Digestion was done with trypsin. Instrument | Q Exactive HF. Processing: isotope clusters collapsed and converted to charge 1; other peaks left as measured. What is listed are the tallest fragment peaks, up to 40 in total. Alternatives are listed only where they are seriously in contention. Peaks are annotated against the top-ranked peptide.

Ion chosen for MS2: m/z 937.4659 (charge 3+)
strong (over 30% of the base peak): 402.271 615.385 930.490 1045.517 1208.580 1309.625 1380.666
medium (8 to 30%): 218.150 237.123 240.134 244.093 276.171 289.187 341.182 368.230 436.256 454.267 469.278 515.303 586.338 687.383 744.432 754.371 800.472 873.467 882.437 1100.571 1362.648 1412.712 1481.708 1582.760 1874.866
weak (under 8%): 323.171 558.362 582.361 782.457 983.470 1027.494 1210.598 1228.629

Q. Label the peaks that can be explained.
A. 218.150 [y2 +AK], 289.187 [y3 +A], 402.271 [y4 +L], 558.362 [y6 +GV], 615.385 [y7 +G], 744.432 [y8 +E], 873.467 [y9 +E], 930.490 [y10 +G], 1045.517 [y11 +D], 1208.580 [y12 +Y], 1309.625 [y13 +T], 1380.666 [y14 +A], 1481.708 [y15 +T], 1582.760 [y16 +T], 515.303 [b5], 586.338 [b6 +A], 687.383 [b7 +T], 800.472 [b8 +I], 1100.571 [b11 +GQD], 1228.629 [b12 +Q], 1362.648 [y14-18], 782.457 [b8-18], 1412.712 [b14-18], 240.134 [int PAA], 244.093 [int QD], 276.171 [int FK], 341.182 [int PAAT], 368.230 [int KPAA], 454.267 [int PAATI]

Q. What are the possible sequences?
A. AFKPAATIGQDQTTATYDGEEGGVLAAK
Certainty: 0.99
Lower-ranked matches: none

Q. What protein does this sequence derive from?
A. Chorismate synthase (BJF96_g3934, A0A2J8CJ60), residues 333 to 360.

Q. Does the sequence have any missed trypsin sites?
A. None.